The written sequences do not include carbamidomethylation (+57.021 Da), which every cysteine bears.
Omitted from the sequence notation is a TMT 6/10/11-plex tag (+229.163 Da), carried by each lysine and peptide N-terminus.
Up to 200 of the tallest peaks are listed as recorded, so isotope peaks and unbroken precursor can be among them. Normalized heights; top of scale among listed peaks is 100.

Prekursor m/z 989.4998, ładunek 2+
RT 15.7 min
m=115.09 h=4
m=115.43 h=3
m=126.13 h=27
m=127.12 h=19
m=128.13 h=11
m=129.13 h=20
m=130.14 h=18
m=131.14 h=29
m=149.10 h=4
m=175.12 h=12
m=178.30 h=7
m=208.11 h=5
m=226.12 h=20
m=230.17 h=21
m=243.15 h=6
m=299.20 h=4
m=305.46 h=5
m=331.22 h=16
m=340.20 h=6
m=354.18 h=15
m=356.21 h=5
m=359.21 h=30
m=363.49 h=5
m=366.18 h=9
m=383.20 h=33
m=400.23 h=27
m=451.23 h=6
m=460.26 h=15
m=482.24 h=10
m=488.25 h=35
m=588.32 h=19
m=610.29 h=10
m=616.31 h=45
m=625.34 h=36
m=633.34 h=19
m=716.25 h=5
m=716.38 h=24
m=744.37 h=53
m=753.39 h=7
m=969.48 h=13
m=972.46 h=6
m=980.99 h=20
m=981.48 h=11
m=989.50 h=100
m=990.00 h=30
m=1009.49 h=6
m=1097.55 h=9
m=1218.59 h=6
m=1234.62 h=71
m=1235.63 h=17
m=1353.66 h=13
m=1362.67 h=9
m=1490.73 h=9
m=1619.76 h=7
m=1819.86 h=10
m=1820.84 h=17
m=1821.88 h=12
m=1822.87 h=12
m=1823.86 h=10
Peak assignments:
175.12: y1+
400.23: y3+
625.34: y5+
753.39: y6+
1234.62: y10+
1362.67: y11+
1490.73: y12+
1619.76: y13+
359.21: b1+
488.25: b2+
616.31: b3+
744.37: b4+
969.48: b6+
1097.55: b7+
1353.66: b9+
383.20: y3-NH3+
331.22: a1+
460.26: a2+
588.32: a3+
716.38: a4+
980.99: parent-NH3++
989.50: parent++
226.12: internal QP
354.18: internal QQP
451.23: internal QPQP
610.29: internal PQQQQ
230.17: whole tag
126.13: reporter
127.12: reporter
128.13: reporter
129.13: reporter
130.14: reporter
131.14: reporter
990.00: parent++ M+1
1235.63: y10+ M+1
Interpretation: EEQQPQQQQPQPQR
Estimated probability: 0.99
Mass error: -0.8 ppm; Bond coverage: 10 of 13; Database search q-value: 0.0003; Species: Mus musculus; Observed mass: 1976.985 Da; Order not shown by the fragments: P5-Q6, P10-Q11, P12-Q13

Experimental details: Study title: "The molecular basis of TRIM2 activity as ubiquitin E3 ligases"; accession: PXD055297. The study covers Homo sapiens and Mus musculus. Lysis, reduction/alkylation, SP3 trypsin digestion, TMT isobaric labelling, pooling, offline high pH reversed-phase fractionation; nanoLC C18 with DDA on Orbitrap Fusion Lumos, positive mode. Recorded for this sample: method: TMT isobaric labelling, high pH reversed-phase fractionation, nanoLC-MS/MS DDA; fraction: fraction 11. The peptides come from proteins digested with trypsin. Dissociation method: HCD.